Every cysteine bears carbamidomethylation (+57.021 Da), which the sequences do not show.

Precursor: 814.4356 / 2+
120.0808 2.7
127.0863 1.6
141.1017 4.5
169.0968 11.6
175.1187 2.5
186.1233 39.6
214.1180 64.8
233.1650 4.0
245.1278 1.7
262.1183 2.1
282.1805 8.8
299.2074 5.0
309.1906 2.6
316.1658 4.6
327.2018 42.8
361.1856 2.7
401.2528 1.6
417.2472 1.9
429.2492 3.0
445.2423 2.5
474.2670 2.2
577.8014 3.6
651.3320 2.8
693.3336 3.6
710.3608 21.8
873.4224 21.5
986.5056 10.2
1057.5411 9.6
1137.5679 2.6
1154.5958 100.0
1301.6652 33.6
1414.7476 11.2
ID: NVIFPAIYPYFQR
Confidence: 99%
Modified residues: none
Error: +0.5 ppm
From protein: Uncharacterized protein (A0A7M7Q3P4)
Location: 1043-1055
Neutral mass: 1626.857 Da
Residues the ladder does not order: N1-V2, P9-Q12
Peak identities:
  175.1187 y1 +R
  710.3608 y5
  873.4224 y6 +Y
  986.5056 y7 +I
  1057.5411 y8 +A
  1154.5958 y9 +P
  577.8014 y9^2
  1301.6652 y10 +F
  651.3320 y10^2
  1414.7476 y11 +I
  214.1180 b2 +NV
  327.2018 b3 +I
  474.2670 b4 +F
  693.3336 y5-NH3
  1137.5679 y9-NH3
  309.1906 b3-H2O
  186.1233 a2
  299.2074 a3
  141.1017 internal PA-CO
  169.0968 internal PA
  245.1278 internal FP
  282.1805 internal PAI
  316.1658 internal FPA
  429.2492 internal IFPA
  445.2423 internal PAIY
  120.0808 immonium F

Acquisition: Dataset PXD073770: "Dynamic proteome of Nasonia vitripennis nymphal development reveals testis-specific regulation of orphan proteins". Taxon: Nasonia vitripennis. The peptides result from digestion with trypsin. Spectrometer: Q Exactive HF.